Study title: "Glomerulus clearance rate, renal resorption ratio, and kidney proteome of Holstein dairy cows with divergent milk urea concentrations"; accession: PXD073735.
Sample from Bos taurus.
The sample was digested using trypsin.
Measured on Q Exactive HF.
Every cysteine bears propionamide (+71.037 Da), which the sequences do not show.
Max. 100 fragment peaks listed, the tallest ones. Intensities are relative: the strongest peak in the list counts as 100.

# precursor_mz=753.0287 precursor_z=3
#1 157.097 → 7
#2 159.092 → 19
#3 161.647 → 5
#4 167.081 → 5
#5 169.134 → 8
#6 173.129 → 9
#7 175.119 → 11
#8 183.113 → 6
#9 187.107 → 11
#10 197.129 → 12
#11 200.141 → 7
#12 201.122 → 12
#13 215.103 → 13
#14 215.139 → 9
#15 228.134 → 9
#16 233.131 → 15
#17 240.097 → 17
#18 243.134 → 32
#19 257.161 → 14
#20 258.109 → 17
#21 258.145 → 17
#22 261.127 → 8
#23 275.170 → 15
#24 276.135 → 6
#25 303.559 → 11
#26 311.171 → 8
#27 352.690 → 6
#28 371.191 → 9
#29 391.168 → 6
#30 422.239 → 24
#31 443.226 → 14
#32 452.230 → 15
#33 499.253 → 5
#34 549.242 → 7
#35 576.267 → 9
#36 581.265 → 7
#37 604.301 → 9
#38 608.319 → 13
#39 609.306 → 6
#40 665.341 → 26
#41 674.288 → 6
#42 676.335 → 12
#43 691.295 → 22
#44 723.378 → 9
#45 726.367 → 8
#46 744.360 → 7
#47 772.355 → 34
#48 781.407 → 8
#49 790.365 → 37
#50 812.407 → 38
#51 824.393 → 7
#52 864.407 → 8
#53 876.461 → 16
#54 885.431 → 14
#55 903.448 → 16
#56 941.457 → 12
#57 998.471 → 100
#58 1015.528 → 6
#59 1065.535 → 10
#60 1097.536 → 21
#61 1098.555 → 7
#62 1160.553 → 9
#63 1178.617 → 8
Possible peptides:
- M(+15.99)LTVDDVLEQVGEFGWFQK: 0.90
Modifications: oxidation on M1
Elemental formula: C103H153N23O32S
Theoretical neutral mass: 2256.0773 Da
Precursor mass error: -5.8 ppm
Bond coverage: 13 of 18
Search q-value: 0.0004
From protein: Solute carrier family 22 member 1 (SLC22A1, A7MBE0)
Residues: 1-19
Organism: Bos taurus
Observed mass: 2256.064 Da
Order taken from the database: M1-L2, T3-D5, E9-Q10, Q18-K19
Identified fragments:
  157.097 int VG
  159.092 Imm-W
  173.129 int TV-CO
  183.113 int TV-H2O
  187.107 int VD-CO
  197.129 b2-CH4SO
  200.141 int QV-CO
  201.122 int TV
  215.103 int VD
  215.139 int LT
  228.134 int QV
  233.131 a2
  240.097 int EQ-H2O
  243.134 int LE
  257.161 y2-H2O
  258.109 int EQ
  258.145 y2-NH3
  261.127 b2
  275.170 y2
  276.135 int FQ
  371.191 int LEQ
  422.239 y3
  443.226 b4-H2O
  576.267 b5
  604.301 y10-H2O²⁺
  608.319 y4
  665.341 y5
  691.295 b6
  726.367 b7-CH4SO
  772.355 b7-H2O
  790.365 b7
  812.407 y6
  885.431 b8-H2O
  903.448 b8
  941.457 y7
  998.471 y8
  1097.536 y9
  1160.553 b10